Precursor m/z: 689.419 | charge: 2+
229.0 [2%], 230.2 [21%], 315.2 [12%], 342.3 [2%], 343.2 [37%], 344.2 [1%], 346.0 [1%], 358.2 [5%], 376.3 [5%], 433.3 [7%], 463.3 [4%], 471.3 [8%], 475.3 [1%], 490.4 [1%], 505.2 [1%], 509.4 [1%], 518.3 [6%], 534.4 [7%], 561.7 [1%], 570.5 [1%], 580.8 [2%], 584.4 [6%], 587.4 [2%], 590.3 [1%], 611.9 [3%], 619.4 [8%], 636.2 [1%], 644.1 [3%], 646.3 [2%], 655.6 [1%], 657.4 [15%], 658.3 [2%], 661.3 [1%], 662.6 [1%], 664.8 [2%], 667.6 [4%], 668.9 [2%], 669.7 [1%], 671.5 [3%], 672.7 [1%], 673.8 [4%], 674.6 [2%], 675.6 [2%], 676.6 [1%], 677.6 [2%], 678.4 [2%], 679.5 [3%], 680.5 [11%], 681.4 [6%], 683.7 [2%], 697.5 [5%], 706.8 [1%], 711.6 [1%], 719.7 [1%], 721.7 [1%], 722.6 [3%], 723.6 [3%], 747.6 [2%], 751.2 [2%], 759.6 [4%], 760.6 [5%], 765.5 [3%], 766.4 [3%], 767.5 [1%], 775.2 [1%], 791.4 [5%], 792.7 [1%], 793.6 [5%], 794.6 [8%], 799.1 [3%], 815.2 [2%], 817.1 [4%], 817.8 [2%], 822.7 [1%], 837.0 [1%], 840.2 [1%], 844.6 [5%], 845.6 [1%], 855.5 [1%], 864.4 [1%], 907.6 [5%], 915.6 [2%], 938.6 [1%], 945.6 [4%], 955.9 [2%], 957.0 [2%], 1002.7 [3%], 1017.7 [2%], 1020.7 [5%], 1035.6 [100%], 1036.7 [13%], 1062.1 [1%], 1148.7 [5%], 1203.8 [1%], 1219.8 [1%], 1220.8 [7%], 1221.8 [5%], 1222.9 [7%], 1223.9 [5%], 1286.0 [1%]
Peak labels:
  376.3 y1
  433.3 y2
  619.4 y3
  791.4 y5
  1035.6 y7
  518.3 y7(2+)
  343.2 b1
  587.4 b3
  759.6 b5
  945.6 b6
  1002.7 b7
  358.2 y1-18
  315.2 a1
  680.5 precursor-18(2+)
  1036.7 y7 13C
Proposed peptide: (tmt)-IPFTAWGK(tmt) (confidence 99%)
Chemical formula: C62[13C]8H106N12[15N]2O14; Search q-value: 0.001; Protein: Anoctamin-6 (ANO6, Q4KMQ2); Protein positions: 441-448; Species: Homo sapiens; Observed mass: 1376.823 Da

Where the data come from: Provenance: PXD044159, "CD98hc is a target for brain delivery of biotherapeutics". Taxon: Homo sapiens. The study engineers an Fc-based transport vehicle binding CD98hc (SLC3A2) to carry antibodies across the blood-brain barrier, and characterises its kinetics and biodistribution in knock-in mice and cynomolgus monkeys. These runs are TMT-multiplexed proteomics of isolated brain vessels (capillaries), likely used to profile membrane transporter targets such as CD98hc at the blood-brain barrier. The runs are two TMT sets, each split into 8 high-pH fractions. The sample was digested using trypsin. Run on Orbitrap Fusion, fragmented with CID. MS2 resolution: low (0.5 m/z tolerance).